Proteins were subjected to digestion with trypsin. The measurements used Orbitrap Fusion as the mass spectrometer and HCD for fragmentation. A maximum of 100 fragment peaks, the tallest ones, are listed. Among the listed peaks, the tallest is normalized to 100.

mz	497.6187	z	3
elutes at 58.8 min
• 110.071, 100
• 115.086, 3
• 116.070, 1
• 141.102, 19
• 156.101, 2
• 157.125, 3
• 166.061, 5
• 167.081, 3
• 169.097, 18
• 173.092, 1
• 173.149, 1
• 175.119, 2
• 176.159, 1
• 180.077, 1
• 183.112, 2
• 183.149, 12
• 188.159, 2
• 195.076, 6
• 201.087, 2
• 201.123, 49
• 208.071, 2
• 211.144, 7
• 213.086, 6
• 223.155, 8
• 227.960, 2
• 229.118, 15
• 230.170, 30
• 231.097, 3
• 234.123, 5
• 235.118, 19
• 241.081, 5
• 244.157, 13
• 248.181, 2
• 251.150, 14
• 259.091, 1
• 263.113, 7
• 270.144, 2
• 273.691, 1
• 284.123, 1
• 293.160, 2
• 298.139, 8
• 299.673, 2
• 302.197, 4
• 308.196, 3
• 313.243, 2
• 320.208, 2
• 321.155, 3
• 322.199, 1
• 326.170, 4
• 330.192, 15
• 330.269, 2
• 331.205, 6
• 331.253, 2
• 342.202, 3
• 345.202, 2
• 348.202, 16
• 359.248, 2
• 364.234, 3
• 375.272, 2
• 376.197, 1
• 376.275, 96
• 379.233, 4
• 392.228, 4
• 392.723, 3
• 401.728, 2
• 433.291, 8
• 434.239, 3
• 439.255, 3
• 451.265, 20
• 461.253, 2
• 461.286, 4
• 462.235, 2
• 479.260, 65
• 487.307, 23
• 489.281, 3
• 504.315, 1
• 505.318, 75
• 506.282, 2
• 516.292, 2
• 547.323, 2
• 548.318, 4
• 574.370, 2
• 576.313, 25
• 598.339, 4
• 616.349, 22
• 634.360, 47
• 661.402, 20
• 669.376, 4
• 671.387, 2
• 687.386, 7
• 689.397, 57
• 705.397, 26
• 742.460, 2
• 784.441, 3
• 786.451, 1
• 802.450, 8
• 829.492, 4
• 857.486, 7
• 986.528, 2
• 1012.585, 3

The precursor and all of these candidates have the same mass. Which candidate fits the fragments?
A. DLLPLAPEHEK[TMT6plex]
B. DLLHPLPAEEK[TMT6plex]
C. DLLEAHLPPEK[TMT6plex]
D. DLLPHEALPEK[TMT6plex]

B, which is DLLHPLPAEEK[TMT6plex]. Per candidate, the matched b and y ions number 6 for A, 16 for B, 5 for C and 7 for D.

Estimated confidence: 0.99
Matched peaks: y1 = 376.28, y2 = 505.32, y3 = 634.36, y4 = 705.40, y5 = 802.45, y5^2 = 401.73, y7 = 1012.59, b2 = 229.12, b3 = 342.20, b4 = 479.26, b5 = 576.31, b6 = 689.40, b6^2 = 345.20, b7 = 786.45, b8 = 857.49, b9 = 986.53, y1-NH3 = 359.25, y2-H2O = 487.31, y2-H2O^2 = 244.16, y3-H2O = 616.35, y4-H2O = 687.39, y5-H2O = 784.44, y5-H2O^2 = 392.72, b4-H2O = 461.25, b6-H2O = 671.39, a2 = 201.12, a4 = 451.27, a5 = 548.32, a6 = 661.40, a8 = 829.49, internal-PA-CO = 141.10, internal-PA = 169.10, internal-AE-CO = 173.09, internal-PL-CO = 183.15, internal-AE = 201.09, internal-PL = 211.14, internal-LH-CO = 223.16, internal-EE-CO = 231.10, internal-HP = 235.12, internal-EE-H2O = 241.08, internal-LH = 251.15, internal-EE = 259.09, internal-PAE = 298.14, internal-PLP = 308.20, internal-LHP = 348.20, internal-LLH = 364.23, internal-PLPA = 379.23, internal-LLHP = 461.29, imm(H) = 110.07, tag ion = 230.17